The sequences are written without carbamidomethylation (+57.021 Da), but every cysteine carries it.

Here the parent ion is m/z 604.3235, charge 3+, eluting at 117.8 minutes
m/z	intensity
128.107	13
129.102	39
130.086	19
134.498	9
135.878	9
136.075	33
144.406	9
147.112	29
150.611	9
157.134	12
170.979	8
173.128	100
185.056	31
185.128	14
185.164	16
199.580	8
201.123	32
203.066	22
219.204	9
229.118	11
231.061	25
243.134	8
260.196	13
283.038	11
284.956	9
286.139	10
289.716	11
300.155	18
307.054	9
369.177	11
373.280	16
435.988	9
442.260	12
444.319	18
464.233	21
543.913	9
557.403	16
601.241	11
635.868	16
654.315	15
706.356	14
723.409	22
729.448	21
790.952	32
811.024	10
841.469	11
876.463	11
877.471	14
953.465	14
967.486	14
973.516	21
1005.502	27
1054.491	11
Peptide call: DDGPIRALDEGDIALLK, probability 0.99
Elemental formula: C78H131N21O28; Theoretical neutral mass: 1809.9472 Da; Matched intensity: 37%; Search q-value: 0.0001; Protein: 26S proteasome regulatory subunit 7 (PSMC2, A0A671YF28); Residues: 45-61; Neutral mass: 1809.949 Da
Interpreted peaks: 129.102 [y1-H2O], 130.086 [y1-NH3], 147.112 [y1], 203.066 [a2], 231.061 [b2], 260.196 [y2], 286.139 [int. GDI], 300.155 [int. ALD], 373.280 [y3], 444.319 [y4], 557.403 [y5], 654.315 [b6], 729.448 [y7], 790.952 [y15++], 841.469 [y8-NH3], 953.465 [b9], 973.516 [y9]

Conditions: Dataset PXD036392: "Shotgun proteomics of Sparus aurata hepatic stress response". Source species: Sparus aurata. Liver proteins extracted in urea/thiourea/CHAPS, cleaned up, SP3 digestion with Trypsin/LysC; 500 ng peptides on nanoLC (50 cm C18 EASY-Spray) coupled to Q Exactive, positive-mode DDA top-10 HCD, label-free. Experimental condition: material: liver; trial: overcrowding; time: 54 days. Peptides were generated by digestion with trypsin. Instrument: Q Exactive.